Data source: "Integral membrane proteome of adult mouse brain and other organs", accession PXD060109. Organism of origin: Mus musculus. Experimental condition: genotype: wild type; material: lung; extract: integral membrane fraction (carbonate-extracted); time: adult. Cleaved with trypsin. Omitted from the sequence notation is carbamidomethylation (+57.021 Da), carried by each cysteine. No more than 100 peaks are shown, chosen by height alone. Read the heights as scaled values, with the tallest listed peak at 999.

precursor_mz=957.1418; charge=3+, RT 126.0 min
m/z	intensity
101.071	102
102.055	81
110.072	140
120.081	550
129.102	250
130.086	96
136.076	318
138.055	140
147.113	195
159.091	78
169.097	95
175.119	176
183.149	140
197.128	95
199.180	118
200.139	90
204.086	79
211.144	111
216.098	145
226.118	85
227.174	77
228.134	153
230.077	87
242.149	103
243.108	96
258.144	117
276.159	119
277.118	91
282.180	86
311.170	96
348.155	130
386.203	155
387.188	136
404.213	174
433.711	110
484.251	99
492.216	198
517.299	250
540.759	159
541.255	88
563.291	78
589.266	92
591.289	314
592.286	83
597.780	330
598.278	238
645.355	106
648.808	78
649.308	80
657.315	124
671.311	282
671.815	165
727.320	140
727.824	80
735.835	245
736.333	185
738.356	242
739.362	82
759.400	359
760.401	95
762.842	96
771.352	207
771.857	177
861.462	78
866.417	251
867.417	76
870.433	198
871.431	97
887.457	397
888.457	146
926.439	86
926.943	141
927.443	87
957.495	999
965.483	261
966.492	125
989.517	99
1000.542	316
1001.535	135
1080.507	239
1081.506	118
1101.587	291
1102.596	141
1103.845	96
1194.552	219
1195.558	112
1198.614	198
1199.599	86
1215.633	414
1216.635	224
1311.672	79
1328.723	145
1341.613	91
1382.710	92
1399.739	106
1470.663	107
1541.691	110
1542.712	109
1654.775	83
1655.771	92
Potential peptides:
- PAGEHVFQVDNFEALNTIQNQLQEK (prob. 0.99)
Modifications: none
Molecular formula: C126H193N35O42
Theoretical neutral mass: 2868.4042 Da
Error: -0.2 ppm
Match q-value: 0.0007
Observed mass: 2868.404 Da
Order not shown by the fragments: P1-A2, E4-H5, Q23-E24
Fragment matches:
ion	m/z
immonium Q	101.071
immonium E	102.055
immonium H	110.072
immonium F	120.081
y1-H2O	129.102
y1-NH3	130.086
y1	147.113
b2	169.097
int QV-CO	200.139
int NT	216.098
b3	226.118
int QV	228.134
int DN	230.077
int IQ	242.149
int QN	243.108
y2-H2O	258.144
int FE	277.118
int FEA	348.155
y3-H2O	386.203
y3-NH3	387.188
y3	404.213
b8²⁺	433.711
int IQNQ	484.251
b5	492.216
y4	517.299
b10²⁺	540.759
a6	563.291
b11-NH3²⁺	589.266
b6	591.289
b11²⁺	597.780
b11²⁺ M+1	598.278
y5	645.355
b12²⁺	671.311
b12²⁺ M+1	671.815
b13-NH3²⁺	727.320
b13-NH3²⁺ M+1	727.824
b13²⁺	735.835
b13²⁺ M+1	736.333
b7	738.356
b7 M+1	739.362
y6	759.400
y6 M+1	760.401
b14-NH3²⁺	762.842
b14²⁺	771.352
b14²⁺ M+1	771.857
b8	866.417
b8 M+1	867.417
y7-NH3	870.433
y7-NH3 M+1	871.431
y7	887.457
y7 M+1	888.457
b17-H2O²⁺	926.439
b17-H2O²⁺ M+1	926.943
b17-H2O²⁺ M+2	927.443
b9	965.483
b9 M+1	966.492
y8	1000.542
b10	1080.507
b10 M+1	1081.506
y9	1101.587
y9 M+1	1102.596
b11	1194.552
b11 M+1	1195.558
y10-NH3	1198.614
y10	1215.633
y10 M+1	1216.635
y11	1328.723
b12	1341.613
y12	1399.739
b13	1470.663
b14	1541.691
b15	1654.775
b15 M+1	1655.771